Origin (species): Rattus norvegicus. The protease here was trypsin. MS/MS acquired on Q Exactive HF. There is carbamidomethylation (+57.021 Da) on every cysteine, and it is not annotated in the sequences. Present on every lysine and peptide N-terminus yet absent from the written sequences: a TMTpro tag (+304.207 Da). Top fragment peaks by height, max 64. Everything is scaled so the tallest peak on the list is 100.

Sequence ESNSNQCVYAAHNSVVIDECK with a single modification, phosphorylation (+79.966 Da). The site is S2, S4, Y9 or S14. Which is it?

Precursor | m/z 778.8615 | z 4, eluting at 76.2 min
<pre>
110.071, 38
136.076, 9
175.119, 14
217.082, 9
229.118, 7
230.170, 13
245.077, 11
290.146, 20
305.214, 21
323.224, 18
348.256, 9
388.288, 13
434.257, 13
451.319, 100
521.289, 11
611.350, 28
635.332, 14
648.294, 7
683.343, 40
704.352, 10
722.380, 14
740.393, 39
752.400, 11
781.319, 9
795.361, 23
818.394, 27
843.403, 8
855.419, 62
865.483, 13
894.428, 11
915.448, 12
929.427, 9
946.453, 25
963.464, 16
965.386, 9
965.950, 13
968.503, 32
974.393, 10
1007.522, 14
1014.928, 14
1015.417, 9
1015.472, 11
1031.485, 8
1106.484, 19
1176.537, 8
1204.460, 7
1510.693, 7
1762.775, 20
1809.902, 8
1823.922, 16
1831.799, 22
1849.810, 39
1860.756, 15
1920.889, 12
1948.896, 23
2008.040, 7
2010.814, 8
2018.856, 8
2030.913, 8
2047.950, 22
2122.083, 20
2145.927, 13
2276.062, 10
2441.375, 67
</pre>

The site of modification is S4; the peptide is ESNS(ph)NQCVYAAHNSVVIDECK. The observation of b2 at 521.289 and b3 at 635.332 is consistent with S4 and inconsistent with S2. Compatible with b7 at 1204.460 and y13 at 1809.902: S4. Not compatible: Y9. S4 fits b7 at 1204.460 and y13 at 1809.902; the alternative, S14, fails to.

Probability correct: 99%
Peak identities:
* 451.319 = y1
* 855.419 = y4
* 740.393 = y3
* 110.071 = imm(H)
* 968.503 = y5
* 611.350 = y2
* 818.394 = b5-H3PO4
* 946.453 = b6-H3PO4
* 305.214 = intact tag
* 1106.484 = b7-H3PO4
* 722.380 = y3-H2O
* 1014.928 = b15-NH3^2+
* 635.332 = b3
* 434.257 = b1
* 245.077 = DE internal
* 521.289 = b2
* 704.352 = b4-H3PO4
* 965.386 = b14-NH3^2+
* 217.082 = DE-CO internal
* 136.076 = imm(Y)
* 1809.902 = y13
* 1510.693 = b11-H3PO4
* 229.118 = ID internal
* 1204.460 = b7